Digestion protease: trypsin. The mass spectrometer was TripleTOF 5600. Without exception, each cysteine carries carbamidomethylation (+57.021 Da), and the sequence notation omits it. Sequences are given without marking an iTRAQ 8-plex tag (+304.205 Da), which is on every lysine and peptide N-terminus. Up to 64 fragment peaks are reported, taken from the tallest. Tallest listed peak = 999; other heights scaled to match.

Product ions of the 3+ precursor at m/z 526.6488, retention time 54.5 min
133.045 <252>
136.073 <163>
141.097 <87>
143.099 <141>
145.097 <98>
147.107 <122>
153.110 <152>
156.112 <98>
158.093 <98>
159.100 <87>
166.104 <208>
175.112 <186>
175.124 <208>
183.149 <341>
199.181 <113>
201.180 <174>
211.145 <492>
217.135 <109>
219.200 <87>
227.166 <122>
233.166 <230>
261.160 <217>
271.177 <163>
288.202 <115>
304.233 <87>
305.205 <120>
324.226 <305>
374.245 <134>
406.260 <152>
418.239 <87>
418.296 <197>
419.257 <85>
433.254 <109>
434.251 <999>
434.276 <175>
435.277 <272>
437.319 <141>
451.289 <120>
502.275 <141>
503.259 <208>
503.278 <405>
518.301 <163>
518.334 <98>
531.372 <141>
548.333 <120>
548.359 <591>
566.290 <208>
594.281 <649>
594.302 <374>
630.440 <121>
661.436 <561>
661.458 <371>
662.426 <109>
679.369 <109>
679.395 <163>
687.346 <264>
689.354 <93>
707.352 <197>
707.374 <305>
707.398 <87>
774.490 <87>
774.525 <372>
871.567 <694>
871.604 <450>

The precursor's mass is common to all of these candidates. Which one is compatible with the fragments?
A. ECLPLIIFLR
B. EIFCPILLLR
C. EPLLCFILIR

A: ECLPLIIFLR.

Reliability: 99%
Marked peaks: 158.093 [y(1)-NH3]; 271.177 [y(2)-NH3]; 288.202 [y(2)]; 324.226 [int(LPL)]; 374.245 [int(IIF)]; 406.260 [a(1)]; 418.239 [y(3)-NH3]; 434.251 [b(1)]; 435.277 [y(3)]; 548.359 [y(4)]; 566.290 [a(2)]; 594.281 [b(2)]; 661.436 [y(5)]; 679.369 [a(3)]; 689.354 [b(3)-H2O]; 707.374 [b(3)]; 774.525 [y(6)]; 871.567 [y(7)]